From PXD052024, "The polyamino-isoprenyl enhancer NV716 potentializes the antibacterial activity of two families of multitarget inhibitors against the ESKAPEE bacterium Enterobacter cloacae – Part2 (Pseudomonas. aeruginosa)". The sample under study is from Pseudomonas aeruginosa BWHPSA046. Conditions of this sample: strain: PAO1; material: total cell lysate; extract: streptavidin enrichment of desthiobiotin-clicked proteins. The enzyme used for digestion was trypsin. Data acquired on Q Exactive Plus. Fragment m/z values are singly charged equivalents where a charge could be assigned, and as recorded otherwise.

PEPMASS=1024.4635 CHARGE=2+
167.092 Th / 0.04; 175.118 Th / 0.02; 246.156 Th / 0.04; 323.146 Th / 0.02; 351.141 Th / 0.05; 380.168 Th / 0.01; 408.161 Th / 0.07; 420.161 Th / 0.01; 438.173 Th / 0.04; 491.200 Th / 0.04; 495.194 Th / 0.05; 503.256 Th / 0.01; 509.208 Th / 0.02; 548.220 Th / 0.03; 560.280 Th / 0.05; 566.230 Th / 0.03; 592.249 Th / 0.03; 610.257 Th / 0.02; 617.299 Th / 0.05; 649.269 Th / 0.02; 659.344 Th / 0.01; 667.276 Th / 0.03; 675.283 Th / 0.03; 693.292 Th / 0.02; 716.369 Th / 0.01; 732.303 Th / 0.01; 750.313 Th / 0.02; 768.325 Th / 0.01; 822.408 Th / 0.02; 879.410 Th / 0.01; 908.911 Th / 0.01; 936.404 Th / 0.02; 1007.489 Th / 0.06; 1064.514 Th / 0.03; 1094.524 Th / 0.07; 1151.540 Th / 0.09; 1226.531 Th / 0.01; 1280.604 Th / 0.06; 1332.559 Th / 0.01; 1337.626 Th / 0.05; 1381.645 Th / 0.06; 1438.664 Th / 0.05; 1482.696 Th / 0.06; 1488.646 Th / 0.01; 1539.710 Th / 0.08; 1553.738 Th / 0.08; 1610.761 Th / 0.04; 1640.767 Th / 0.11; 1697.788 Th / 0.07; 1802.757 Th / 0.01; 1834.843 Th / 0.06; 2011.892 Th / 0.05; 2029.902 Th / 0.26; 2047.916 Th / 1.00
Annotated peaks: y1 +R (175.118), y2 +A (246.156), y12 (1381.645), y13 +G (1438.664), b5 (610.257), b6 +G (667.276), b16 (1802.757), b5-H2O (592.249), b6-H2O (649.269), precursor (2047.916)
Candidates:
#1 M(+15.99)VT(+27.99)YAGADKESGQFSWAR (very low)
#2 (+27.99)-M(+15.99)VTYAGADKESGQFSWAR (very low)
The peaks do not settle the modification site.
Observed mass: 2046.912 Da